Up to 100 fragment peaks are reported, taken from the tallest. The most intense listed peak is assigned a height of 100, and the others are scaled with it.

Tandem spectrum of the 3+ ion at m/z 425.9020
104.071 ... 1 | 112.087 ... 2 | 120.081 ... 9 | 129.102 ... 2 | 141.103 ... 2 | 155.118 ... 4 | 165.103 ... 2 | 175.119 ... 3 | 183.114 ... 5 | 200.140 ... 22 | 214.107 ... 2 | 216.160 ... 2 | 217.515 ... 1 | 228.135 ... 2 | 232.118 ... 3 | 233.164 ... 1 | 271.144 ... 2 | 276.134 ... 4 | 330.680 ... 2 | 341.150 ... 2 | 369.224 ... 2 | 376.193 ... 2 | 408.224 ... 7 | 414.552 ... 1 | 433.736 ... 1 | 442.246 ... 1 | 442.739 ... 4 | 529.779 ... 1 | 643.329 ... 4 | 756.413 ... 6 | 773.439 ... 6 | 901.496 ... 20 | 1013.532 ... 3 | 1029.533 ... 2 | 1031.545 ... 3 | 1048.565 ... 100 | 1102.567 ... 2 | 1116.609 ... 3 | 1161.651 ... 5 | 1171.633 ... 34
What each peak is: immonium R-NH3 112.087 | immonium F 120.081 | y1 175.119 | a2 200.140 | b2 228.135 | internal-FQ 276.134 | y6(2+) 330.680 | y4 376.193 | b7-NH3(2+) 442.246 | y8-NH3(2+) 442.739 | y6-NH3 643.329 | y7-NH3 756.413 | y7 773.439 | y8 901.496 | y9-NH3 1031.545 | y9 1048.565 | y10 1161.651
Proposed peptide: NIFQIQRSGGR [99%]
Modified residues: none; Precursor mass error: -0.2 ppm; Explained intensity: 70%; Backbone bonds with an ion: 7 of 10; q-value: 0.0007

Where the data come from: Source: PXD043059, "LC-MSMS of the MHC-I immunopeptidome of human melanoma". Sample species: Homo sapiens. Which protease was used? None; the peptides were measured undigested. The spectra were recorded on orbitrap.